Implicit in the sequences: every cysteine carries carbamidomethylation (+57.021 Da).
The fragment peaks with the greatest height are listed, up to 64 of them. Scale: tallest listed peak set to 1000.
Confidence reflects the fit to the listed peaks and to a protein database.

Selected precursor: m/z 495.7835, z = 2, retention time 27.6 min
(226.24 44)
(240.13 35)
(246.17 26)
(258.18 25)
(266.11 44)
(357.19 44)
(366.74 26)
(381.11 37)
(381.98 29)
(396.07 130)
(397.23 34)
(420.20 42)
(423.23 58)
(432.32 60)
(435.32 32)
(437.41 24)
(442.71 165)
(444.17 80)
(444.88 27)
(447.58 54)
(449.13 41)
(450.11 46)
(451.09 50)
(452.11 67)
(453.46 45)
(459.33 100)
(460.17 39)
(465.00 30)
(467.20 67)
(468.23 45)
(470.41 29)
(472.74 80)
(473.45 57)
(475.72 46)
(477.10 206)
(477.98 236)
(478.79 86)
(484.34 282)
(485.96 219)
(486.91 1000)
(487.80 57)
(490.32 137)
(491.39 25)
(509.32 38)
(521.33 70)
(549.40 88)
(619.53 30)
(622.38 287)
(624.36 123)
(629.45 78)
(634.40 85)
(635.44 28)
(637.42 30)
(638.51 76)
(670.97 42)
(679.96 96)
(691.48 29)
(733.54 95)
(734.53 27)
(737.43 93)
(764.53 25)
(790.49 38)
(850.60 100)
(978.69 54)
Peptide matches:
* EQVRRFR [fair]
Ions assigned:
mz,ion
240.13,b2-H2O
258.18,b2
357.19,b3
486.91,parent-H2O²⁺
634.40,y4
635.44,y4 13C
733.54,y5
734.53,y5 13C

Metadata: Digestion: trypsin. Mass spectrometer LTQ Orbitrap Elite, fragmentation CID. Low-resolution MS/MS; allow 0.5 m/z on fragment masses.